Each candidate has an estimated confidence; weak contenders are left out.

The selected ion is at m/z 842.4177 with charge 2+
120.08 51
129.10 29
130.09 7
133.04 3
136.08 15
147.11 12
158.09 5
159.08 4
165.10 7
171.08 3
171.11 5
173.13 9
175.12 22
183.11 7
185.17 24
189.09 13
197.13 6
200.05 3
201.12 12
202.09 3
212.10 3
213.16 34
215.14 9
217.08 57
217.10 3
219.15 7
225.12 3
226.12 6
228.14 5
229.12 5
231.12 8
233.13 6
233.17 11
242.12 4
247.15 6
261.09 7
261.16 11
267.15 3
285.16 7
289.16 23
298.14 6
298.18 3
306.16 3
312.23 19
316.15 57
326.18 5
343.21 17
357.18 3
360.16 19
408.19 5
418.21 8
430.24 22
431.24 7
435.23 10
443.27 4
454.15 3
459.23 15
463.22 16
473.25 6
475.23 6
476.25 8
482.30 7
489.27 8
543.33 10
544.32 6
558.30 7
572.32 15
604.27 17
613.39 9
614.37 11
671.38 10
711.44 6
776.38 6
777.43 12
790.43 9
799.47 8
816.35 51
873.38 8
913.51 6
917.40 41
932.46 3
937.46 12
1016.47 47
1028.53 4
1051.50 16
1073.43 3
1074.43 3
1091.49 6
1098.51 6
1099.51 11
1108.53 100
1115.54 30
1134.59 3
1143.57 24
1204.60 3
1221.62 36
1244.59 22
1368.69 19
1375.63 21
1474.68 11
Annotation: F immonium = 120.08; C(cam) immonium = 133.04; Y immonium = 136.08; y1-NH3 = 158.09; y1 = 175.12; a2 = 189.09; b2 = 217.08; int. IGN = 285.16; b3-H2O = 298.14; int. LSP = 298.18; b3 = 316.15; y3-NH3 = 326.18; y3 = 343.21; y4 = 430.24; a4 = 435.23; b4 = 463.22; int. EVFI = 489.27; y5 = 543.33; b5-H2O = 558.30; y6 = 614.37; y7 = 777.43; y8 = 937.46; y9 = 1051.50; y10-NH3 = 1091.49; y10 = 1108.53; y11-NH3 = 1204.60; y11 = 1221.62; y12 = 1368.69
Matches:
- SEVFIGNC[Carbamidomethyl]YALSPAR 0.99
Modified residues: carbamidomethylation on C8 | Explained intensity: 41% | Backbone bonds with an ion: 12 of 14 | Measured neutral mass: 1682.821 Da | Order taken from the database: S1-E2, P13-A14

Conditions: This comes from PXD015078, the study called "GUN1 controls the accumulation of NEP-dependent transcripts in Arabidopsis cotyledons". Material from Arabidopsis thaliana was analysed. Experimental condition: strain: Col-0; genotype: wild type; material: seedlings (cotyledons); treatment: lincomycin; time: 6 days after sowing; extract: soluble protein fraction. The proteins were cleaved with trypsin. Measured on Q Exactive.